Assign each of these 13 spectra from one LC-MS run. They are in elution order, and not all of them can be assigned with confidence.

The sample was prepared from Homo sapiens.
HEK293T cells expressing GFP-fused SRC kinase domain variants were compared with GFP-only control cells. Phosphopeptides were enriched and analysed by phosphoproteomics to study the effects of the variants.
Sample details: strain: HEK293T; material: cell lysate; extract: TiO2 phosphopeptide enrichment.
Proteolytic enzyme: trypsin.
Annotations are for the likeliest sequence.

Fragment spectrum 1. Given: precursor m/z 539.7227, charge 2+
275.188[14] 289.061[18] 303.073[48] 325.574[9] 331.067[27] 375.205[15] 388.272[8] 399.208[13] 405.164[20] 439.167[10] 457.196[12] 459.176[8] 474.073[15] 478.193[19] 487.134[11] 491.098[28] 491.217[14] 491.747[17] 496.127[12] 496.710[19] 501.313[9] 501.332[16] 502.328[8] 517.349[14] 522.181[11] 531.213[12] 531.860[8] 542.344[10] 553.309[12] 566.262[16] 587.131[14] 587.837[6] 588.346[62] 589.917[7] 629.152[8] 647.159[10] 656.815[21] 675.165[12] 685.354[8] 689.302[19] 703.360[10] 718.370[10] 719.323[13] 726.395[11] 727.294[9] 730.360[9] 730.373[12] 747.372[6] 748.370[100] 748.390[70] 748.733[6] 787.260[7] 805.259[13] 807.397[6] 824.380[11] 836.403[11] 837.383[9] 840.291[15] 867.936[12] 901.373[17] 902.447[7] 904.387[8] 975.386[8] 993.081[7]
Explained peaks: 501.313 [y4], 588.346 [y5], 748.370 [y6], 331.067 [b2], 491.098 [b3], 805.259 [b6], 730.373 [y6-H2O], 303.073 [a2], 531.213 [parent-NH3²⁺]
Call: SY[Phospho]C[Carbamidomethyl]SNLVR (prob. 99%)

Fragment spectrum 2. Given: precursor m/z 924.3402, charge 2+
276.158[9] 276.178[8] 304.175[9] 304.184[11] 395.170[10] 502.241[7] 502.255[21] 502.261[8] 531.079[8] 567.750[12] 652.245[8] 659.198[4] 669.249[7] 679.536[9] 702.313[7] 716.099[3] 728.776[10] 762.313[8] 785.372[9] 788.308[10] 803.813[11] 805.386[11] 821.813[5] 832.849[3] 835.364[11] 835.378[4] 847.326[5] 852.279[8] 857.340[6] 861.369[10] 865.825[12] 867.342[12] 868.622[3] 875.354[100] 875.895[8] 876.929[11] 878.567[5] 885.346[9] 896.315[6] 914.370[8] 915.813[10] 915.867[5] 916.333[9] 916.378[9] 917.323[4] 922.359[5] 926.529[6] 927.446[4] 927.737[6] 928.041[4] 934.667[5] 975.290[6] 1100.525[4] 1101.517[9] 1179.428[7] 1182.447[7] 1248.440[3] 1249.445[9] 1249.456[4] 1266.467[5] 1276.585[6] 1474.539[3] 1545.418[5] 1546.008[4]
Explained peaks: 276.158 [y2], 502.255 [y4], 669.249 [y5], 304.175 [b2], 847.326 [b6], 1179.428 [b9], 702.313 [y6-H3PO4], 896.315 [y7-H2O], 916.333 [b7-H2O], 917.323 [b7-NH3], 1248.440 [b10-H3PO4], 1474.539 [b12-H3PO4], 276.178 [a2], 875.354 [parent-H3PO4²⁺], 915.813 [parent-NH3²⁺]
Call: RFGEY[Phospho]NSNMS[Phospho]PEEK (prob. 90%)

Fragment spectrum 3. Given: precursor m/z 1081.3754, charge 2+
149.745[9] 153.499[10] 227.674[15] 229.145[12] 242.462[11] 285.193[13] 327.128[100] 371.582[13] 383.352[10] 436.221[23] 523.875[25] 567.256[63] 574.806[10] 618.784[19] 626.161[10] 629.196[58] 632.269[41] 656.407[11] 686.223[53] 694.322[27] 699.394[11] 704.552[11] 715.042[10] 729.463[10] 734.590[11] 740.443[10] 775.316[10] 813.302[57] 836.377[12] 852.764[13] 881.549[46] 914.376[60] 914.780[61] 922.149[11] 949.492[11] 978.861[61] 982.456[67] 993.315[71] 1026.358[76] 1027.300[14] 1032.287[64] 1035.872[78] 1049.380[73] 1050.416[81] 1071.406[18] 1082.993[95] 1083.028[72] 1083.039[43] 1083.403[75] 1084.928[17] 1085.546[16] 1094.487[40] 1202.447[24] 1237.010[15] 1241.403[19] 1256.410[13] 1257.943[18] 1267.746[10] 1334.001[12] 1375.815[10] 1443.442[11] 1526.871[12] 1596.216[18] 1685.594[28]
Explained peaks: 436.221 [y4], 567.256 [y5], 629.196 [b6], 686.223 [b7], 1049.380 [parent-CH4SO²⁺]
Call: GGHM[Oxidation]DDGGY[Phospho]SM[Oxidation]NFNMSSSR (prob. 40%) / GGHM[Oxidation]DDGGYS[Phospho]M[Oxidation]NFNMSSSR (prob. 15%)
Too few site-determining ions to place the modification firmly.

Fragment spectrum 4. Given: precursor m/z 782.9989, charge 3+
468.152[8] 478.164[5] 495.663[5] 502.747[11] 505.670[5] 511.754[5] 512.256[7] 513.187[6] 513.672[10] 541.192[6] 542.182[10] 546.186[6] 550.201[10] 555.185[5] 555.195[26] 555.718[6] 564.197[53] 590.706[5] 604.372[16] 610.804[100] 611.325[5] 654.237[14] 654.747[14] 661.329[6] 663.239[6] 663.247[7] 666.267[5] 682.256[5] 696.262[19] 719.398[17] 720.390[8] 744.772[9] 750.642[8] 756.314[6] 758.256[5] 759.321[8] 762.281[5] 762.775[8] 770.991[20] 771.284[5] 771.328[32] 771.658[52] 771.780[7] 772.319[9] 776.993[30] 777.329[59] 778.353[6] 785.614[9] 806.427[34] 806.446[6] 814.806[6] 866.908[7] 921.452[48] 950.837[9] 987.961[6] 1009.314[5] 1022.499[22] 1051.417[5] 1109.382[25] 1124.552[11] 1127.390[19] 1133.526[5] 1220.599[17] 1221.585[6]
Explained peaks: 604.372 [y6], 719.398 [y7], 806.427 [y8], 921.452 [y9], 1022.499 [y10], 511.754 [y10²⁺], 1220.599 [y12], 610.804 [y12²⁺], 661.329 [y13²⁺], 987.961 [y18²⁺], 513.672 [b7²⁺], 1127.390 [b8], 564.197 [b8²⁺], 663.247 [b10²⁺], 771.284 [b12²⁺], 814.806 [b13²⁺], 1051.417 [b18²⁺], 502.747 [y10-H2O²⁺], 468.152 [b3-H2O], 1009.314 [b7-NH3], 1109.382 [b8-H2O], 555.195 [b8-H2O²⁺], 654.237 [b10-H2O²⁺], 762.281 [b12-H2O²⁺], 762.775 [b12-NH3²⁺], 950.837 [b16-NH3²⁺], 776.993 [parent-H2O³⁺], 777.329 [parent-NH3³⁺], 513.187 [int(HC[Carbamidomethyl]NT)], 771.780 [b12²⁺ 13C]
Call: EY[Phospho]IEHC[Carbamidomethyl]NTPTTDSDSSIAVK (prob. 99%)

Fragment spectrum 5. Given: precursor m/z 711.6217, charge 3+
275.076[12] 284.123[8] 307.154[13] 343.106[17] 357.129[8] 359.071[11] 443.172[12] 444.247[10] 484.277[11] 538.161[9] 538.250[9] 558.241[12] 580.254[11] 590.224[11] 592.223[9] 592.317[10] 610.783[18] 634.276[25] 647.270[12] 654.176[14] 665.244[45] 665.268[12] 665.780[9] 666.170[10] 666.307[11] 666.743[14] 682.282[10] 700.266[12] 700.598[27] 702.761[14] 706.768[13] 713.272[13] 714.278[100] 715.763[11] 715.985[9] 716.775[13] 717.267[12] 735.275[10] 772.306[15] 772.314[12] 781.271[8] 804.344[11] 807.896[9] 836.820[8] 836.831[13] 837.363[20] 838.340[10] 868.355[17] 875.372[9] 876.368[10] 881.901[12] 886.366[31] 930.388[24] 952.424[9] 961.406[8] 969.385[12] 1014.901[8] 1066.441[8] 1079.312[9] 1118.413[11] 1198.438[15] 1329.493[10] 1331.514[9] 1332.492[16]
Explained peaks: 1329.493 [y10], 665.244 [y10²⁺], 715.763 [y11²⁺], 772.314 [y12²⁺], 836.831 [y13²⁺], 886.366 [y14²⁺], 275.076 [b2], 590.224 [b5], 804.344 [b7], 706.768 [y11-H2O²⁺], 443.172 [b4-H2O]
Call: NC[Carbamidomethyl]SVELTPDY[Phospho]SMESHQR (prob. 85%)

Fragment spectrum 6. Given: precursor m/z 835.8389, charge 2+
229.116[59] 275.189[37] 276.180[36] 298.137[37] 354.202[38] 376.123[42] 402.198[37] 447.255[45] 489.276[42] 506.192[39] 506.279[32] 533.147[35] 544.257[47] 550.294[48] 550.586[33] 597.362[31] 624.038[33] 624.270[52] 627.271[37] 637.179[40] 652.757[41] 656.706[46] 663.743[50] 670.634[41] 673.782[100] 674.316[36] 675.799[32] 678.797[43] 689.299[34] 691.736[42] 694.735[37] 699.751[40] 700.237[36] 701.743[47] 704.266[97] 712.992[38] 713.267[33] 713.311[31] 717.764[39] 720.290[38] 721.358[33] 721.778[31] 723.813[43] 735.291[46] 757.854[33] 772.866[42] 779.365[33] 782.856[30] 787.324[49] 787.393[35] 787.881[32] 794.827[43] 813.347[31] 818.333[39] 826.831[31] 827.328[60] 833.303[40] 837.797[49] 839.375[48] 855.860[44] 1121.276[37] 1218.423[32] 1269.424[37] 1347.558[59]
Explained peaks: 704.266 [y5], 833.303 [y6], 721.778 [y11²⁺], 229.116 [b2], 544.257 [b5], 663.743 [y10-NH3²⁺], 713.267 [y11-NH3²⁺], 826.831 [parent-H2O²⁺], 827.328 [parent-NH3²⁺]
Call: VEVDTFM[Oxidation]EAY[Phospho]DQK (prob. 90%)

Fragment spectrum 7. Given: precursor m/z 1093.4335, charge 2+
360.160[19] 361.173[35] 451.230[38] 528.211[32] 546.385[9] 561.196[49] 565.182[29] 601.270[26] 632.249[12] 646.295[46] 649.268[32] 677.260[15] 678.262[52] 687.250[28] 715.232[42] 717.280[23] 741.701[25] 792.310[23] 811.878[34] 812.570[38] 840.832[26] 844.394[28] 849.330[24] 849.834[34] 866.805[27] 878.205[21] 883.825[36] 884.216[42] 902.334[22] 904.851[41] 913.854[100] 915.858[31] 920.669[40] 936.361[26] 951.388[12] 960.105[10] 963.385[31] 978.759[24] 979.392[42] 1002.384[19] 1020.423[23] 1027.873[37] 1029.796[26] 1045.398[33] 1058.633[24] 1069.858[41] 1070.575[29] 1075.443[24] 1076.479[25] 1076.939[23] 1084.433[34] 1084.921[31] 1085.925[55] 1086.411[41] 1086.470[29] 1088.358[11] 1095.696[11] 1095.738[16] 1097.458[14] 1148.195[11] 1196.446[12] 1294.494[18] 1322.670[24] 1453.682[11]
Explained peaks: 451.230 [y3], 1294.494 [y9], 849.330 [y14²⁺], 913.854 [y15²⁺], 963.385 [y16²⁺], 360.160 [b3], 677.260 [b6], 1020.423 [b10], 840.832 [y14-NH3²⁺], 904.851 [y15-H2O²⁺], 528.211 [b5-H2O], 1002.384 [b10-H2O], 649.268 [a6], 1084.433 [parent-H2O²⁺], 1084.921 [parent-NH3²⁺], 849.834 [y14²⁺ 13C]
Call: EMVEGMGGTQS[Phospho]EQYQEFR (prob. 55%) / EMVEGMGGTQSEQY[Phospho]QEFR (prob. 25%) / EMVEGMGGT[Phospho]QSEQYQEFR (prob. 5%)
Too few site-determining ions to place the modification firmly.

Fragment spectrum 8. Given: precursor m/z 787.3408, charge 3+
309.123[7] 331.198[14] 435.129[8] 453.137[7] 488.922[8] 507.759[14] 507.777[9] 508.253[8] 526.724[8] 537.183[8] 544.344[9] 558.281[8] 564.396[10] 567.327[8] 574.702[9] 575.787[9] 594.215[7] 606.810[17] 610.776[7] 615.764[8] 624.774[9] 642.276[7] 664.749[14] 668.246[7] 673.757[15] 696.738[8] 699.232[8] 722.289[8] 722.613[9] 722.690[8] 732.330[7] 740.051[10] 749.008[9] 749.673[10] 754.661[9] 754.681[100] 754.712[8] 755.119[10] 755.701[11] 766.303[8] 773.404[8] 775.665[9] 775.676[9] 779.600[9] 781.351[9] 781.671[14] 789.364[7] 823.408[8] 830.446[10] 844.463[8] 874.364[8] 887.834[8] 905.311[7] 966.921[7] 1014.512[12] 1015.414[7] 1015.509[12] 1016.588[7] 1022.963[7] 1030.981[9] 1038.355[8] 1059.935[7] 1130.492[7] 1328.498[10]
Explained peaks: 331.198 [y3], 1014.512 [y10], 507.759 [y10²⁺], 558.281 [y11²⁺], 606.810 [y12²⁺], 453.137 [b4], 574.702 [b9²⁺], 673.757 [b11²⁺], 722.289 [b12²⁺], 887.834 [b15²⁺], 1015.414 [b18²⁺], 773.404 [y15-H2O²⁺], 435.129 [b4-H2O], 699.232 [b6-H3PO4], 1328.498 [b11-H2O], 624.774 [b11-H3PO4²⁺], 664.749 [b11-H2O²⁺], 874.364 [b16-H3PO4²⁺], 754.681 [parent-H3PO4³⁺], 781.671 [parent-NH3³⁺], 1015.509 [y10 13C]
Call: S[Phospho]PSTTY[Phospho]LHTPTPSEDAAIPSK (prob. 35%) / S[Phospho]PSTTYLHT[Phospho]PTPSEDAAIPSK (prob. 25%) / S[Phospho]PS[Phospho]TTYLHTPTPSEDAAIPSK (prob. 10%)
Too few site-determining ions to place the modification firmly.

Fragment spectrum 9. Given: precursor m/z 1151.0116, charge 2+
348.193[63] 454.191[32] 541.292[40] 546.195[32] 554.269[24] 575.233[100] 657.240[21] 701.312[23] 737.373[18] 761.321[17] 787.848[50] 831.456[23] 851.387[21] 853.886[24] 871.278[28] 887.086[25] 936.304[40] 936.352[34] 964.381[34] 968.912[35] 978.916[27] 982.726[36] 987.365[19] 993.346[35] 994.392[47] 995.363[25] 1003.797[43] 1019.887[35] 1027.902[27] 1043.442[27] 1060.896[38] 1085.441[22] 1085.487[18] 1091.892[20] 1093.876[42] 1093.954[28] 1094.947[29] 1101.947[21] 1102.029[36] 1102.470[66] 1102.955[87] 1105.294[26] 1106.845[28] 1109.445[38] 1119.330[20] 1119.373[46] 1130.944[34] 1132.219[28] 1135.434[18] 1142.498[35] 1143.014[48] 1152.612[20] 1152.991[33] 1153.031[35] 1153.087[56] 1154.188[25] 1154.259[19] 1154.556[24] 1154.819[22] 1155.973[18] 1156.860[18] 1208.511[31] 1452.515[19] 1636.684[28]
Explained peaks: 348.193 [y3], 831.456 [y8], 1043.442 [b10], 1452.515 [b13-H2O], 968.912 [b18-NH3²⁺], 1102.029 [parent-H3PO4²⁺], 1142.498 [parent-NH3²⁺]
Call: RSSPDDGNDVS[Phospho]PYSLSPVSNK (prob. 55%)

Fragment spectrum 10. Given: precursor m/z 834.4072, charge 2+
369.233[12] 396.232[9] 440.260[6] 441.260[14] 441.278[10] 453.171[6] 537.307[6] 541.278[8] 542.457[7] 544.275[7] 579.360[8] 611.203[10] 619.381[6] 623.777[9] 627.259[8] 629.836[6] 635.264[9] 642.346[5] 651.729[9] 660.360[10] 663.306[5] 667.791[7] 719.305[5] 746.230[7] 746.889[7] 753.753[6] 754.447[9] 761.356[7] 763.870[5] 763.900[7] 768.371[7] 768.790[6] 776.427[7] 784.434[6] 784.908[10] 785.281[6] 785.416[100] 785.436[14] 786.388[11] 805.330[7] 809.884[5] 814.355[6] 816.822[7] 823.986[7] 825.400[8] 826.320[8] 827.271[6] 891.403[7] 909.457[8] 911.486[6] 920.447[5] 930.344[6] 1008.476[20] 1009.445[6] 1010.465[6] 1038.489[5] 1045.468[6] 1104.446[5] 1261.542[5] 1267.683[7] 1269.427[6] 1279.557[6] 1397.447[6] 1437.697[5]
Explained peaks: 660.360 [y6], 920.447 [y8], 1008.476 [b8], 1279.557 [b11], 761.356 [b13²⁺], 642.346 [y6-H2O], 440.260 [b4-H3PO4], 537.307 [b5-H3PO4], 785.416 [parent-H3PO4²⁺], 825.400 [parent-H2O²⁺]
Call: RITS[Phospho]PLMEPSSIEK (prob. 80%) / RIT[Phospho]SPLMEPSSIEK (prob. 5%)
Too few site-determining ions to place the modification firmly.

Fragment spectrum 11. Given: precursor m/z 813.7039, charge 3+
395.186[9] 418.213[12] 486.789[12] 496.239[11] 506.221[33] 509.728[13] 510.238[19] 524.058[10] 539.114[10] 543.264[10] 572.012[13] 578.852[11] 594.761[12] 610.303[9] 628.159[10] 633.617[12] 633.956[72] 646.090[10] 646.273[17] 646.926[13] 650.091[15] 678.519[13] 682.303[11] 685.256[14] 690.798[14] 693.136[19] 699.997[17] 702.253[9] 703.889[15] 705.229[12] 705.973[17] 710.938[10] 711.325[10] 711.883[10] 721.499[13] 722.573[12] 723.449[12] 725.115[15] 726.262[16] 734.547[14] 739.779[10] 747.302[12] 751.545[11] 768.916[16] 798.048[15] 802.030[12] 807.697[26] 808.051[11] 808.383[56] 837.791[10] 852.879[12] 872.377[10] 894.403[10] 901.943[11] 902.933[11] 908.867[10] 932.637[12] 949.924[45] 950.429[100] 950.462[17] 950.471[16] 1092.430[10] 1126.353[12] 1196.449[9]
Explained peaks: 509.728 [y8²⁺], 646.273 [y11²⁺], 852.879 [y15²⁺], 949.924 [y17²⁺], 395.186 [b4-NH3], 807.697 [parent-H2O³⁺], 950.429 [y17²⁺ 13C]
Call: QPVSEPPADQVASDMPHS[Phospho]PTLR (prob. 50%)

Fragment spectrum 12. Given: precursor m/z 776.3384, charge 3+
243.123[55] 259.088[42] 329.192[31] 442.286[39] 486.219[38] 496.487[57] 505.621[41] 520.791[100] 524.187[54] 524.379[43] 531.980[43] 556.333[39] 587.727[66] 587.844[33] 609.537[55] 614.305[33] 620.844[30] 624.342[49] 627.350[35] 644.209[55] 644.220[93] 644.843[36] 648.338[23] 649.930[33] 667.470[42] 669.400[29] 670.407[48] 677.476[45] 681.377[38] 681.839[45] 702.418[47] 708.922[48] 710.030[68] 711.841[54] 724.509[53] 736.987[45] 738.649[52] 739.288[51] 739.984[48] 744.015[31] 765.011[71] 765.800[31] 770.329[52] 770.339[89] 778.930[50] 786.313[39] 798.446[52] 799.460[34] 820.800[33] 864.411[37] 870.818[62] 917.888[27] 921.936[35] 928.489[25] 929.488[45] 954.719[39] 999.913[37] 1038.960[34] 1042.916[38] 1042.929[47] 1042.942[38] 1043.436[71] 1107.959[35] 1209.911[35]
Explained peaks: 329.192 [y3], 669.400 [y6], 798.446 [y7], 520.791 [y9²⁺], 1042.942 [y16²⁺], 644.220 [b9²⁺], 999.913 [b15²⁺], 820.800 [b12-H2O²⁺], 770.339 [parent-H2O³⁺], 1043.436 [y16²⁺ 13C]
Call: IEY[Phospho]DAY[Phospho]RTDLEELNLGPR (prob. 85%)

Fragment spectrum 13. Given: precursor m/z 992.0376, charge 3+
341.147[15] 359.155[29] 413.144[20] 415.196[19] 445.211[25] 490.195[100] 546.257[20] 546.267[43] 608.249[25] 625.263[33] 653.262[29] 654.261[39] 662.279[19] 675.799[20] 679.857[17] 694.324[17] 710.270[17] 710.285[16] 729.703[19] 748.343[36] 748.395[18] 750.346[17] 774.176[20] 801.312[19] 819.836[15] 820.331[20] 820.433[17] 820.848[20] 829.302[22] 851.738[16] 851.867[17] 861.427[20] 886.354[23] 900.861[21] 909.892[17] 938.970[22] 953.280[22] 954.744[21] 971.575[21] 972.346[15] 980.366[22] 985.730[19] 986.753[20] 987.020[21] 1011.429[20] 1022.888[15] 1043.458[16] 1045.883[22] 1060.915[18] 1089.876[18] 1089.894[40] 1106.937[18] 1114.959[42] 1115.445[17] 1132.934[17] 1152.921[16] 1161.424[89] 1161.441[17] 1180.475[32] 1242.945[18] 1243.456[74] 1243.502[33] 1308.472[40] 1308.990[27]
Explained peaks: 972.346 [y13²⁺], 1045.883 [y14²⁺], 1161.424 [y17²⁺], 1242.945 [y18²⁺], 1308.472 [y19²⁺], 359.155 [b4], 490.195 [b5], 653.262 [b6], 710.285 [b7], 1152.921 [y17-NH3²⁺], 341.147 [b4-H2O], 625.263 [a6]
Call: SAAEMYGSSFDLDY[Phospho]DFQRDY[Phospho]YDR (prob. 30%) / SAAEMYGSSFDLDYDFQRDY[Phospho]Y[Phospho]DR (prob. 30%) / SAAEMYGSSFDLDY[Phospho]DFQRDYY[Phospho]DR (prob. 25%)
Too few site-determining ions to place the modification firmly.